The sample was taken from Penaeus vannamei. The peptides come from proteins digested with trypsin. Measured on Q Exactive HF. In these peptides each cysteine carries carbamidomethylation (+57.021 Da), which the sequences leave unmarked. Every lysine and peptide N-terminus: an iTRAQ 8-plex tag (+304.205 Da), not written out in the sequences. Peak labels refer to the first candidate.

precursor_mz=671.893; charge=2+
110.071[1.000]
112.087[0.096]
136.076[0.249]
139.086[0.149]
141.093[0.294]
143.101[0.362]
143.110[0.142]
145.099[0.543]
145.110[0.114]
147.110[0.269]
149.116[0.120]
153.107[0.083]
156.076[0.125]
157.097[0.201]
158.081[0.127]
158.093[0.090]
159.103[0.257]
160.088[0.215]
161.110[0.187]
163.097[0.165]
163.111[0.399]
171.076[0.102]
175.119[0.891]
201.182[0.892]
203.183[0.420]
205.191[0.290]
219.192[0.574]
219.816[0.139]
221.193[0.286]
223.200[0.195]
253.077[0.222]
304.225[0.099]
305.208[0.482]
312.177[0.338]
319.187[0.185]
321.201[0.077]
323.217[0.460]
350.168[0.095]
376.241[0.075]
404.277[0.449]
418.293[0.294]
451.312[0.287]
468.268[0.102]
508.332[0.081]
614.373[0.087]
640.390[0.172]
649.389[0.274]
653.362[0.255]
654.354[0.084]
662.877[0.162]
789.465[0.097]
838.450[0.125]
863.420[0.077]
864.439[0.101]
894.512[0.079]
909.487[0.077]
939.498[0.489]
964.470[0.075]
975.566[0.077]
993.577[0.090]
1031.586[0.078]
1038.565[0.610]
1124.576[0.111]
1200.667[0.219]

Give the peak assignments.
ion	m/z
imm(H)	110.07
imm(R-17)	112.09
y1-17	158.09
y1	175.12
y2	312.18
b1	404.28
precursor-18^2	662.88
y7	838.45
y8	939.50

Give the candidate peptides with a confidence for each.
#1 VTGVQLEHR, secure, 99%

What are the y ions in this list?
y1, y2, y7 and y8.